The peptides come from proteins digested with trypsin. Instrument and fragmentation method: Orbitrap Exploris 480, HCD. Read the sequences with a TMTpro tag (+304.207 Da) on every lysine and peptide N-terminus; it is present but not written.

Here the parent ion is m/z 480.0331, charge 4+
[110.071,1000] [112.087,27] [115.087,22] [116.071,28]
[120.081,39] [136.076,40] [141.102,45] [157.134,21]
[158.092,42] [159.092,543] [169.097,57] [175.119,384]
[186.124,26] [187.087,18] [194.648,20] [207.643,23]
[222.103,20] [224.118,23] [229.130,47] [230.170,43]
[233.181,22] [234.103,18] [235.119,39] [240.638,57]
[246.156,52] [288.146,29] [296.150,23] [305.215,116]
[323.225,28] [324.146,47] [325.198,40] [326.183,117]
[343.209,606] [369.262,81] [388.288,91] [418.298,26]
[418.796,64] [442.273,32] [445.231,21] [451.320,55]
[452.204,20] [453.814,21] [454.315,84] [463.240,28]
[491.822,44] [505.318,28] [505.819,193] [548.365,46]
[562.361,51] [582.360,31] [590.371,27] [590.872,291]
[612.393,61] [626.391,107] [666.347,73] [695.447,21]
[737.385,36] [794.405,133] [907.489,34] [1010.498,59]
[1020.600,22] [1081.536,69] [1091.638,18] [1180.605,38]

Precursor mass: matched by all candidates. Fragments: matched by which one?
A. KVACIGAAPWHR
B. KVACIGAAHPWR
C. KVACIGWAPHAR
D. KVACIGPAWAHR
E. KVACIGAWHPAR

E = KVACIGAWHPAR.

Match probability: 0.99
Explained peaks: 175.12 = y1 | 246.16 = y2 | 343.21 = y3 | 240.64 = y4 2+ | 666.35 = y5 | 737.39 = y6 | 794.41 = y7 | 907.49 = y8 | 1010.50 = y9 | 1081.54 = y10 | 1180.61 = y11 | 369.26 = b1 2+ | 418.80 = b2 2+ | 454.32 = b3 2+ | 505.82 = b4 2+ | 562.36 = b5 2+ | 590.87 = b6 2+ | 626.39 = b7 2+ | 158.09 = y1-NH3 | 229.13 = y2-NH3 | 325.20 = y3-H2O | 326.18 = y3-NH3 | 463.24 = y4-NH3 | 582.36 = b6-NH3 2+ | 141.10 = internal PA-CO | 169.10 = internal PA | 235.12 = internal HP | 296.15 = internal WH-CO | 324.15 = internal WH | 452.20 = internal GAWH | 110.07 = H immonium | 112.09 = R-NH3 immonium | 159.09 = W immonium | 305.22 = tag ion